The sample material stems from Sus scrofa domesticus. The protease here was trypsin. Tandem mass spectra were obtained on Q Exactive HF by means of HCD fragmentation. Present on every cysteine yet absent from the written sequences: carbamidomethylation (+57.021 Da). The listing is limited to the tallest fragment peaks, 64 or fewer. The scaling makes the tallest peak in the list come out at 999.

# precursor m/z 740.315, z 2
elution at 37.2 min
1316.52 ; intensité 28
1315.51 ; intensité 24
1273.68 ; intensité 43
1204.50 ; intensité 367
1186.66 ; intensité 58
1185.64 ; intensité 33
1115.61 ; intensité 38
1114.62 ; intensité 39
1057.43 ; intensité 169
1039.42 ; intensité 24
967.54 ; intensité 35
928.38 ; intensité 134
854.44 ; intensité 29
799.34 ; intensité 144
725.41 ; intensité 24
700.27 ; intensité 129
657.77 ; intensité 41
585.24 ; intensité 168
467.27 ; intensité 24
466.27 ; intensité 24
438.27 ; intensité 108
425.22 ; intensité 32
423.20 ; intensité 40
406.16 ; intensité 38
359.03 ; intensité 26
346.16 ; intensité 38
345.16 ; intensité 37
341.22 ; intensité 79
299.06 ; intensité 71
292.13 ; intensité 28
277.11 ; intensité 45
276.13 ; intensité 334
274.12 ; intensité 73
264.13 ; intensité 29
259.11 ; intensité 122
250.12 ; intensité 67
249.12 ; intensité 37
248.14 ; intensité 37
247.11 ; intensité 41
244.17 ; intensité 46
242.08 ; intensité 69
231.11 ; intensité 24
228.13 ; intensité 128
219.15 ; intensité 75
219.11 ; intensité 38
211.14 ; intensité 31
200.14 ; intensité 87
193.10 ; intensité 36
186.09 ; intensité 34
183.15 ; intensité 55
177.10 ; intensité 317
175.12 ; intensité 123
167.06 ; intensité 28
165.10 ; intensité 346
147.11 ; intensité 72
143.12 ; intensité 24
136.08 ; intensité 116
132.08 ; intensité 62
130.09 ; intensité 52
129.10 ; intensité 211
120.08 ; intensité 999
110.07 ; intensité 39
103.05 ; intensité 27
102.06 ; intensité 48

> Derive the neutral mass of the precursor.
By the relation M = (m/z − 1.00728) × 2, M is 1478.615 Da.

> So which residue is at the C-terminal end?
R, arginine.

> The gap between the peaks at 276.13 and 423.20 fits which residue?
The gap is 147.07, which matches phenylalanine (F), residue mass 147.07.

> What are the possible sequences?
FQFEEVDCSYR
Probability correct: 0.99
Could also be: nothing close

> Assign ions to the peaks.
ion	m/z
y1	175.12
y3	425.22
y4	585.24
y5	700.27
y6	799.34
y7	928.38
y8	1057.43
y9	1204.50
b2	276.13
b3	423.20
y8-H2O	1039.42
y10-H2O^2	657.77
b2-NH3	259.11
a2	248.14
int FEE	406.16
imm. E	102.06
imm. F	120.08
imm. Y	136.08

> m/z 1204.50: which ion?
That peak, m/z 1204.50, is y9: the last 9 residues (FEEVDCSYR), charge 1+.

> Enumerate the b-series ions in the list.
b2 and b3.

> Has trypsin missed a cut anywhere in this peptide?
No missed sites.

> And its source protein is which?
Ig-like domain-containing protein (A0A8D2BNP2), residues 4199 to 4209; number of other genes with the same peptide: 19.